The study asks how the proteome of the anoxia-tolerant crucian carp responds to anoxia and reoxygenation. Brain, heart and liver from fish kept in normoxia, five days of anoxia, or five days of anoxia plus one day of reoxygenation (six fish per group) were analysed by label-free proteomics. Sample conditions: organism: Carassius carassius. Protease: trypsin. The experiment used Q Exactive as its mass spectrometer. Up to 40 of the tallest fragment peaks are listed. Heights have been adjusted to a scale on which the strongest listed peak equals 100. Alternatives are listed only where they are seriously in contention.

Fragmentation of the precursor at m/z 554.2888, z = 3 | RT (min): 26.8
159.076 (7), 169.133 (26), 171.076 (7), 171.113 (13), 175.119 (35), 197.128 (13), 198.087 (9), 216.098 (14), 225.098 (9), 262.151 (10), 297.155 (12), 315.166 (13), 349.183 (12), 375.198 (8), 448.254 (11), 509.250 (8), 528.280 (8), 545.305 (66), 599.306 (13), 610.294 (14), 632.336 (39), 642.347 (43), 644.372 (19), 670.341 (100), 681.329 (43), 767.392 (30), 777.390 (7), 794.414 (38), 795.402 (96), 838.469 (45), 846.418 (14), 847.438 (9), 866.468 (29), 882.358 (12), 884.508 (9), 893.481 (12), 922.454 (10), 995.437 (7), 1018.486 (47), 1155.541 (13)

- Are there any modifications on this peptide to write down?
  No modifications to list.

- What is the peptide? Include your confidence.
  1. HRTFGAPVYSPVSSR - 99%

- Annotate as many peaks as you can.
  670.341: b6
795.402: y7
545.305: y5
838.469: a8
642.347: a6
632.336: y6
175.119: y1
767.392: b7
866.468: b8
169.133: internal PV-CO
599.306: b5
197.128: internal PV
349.183: y3
448.254: y4
262.151: y2
375.198: b7-H2O++
528.280: y5-NH3
777.390: y7-H2O

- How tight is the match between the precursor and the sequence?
  The m/z should be 554.2900 in theory, so the error is -2.1 ppm.

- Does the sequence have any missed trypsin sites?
  1 in total, after R2.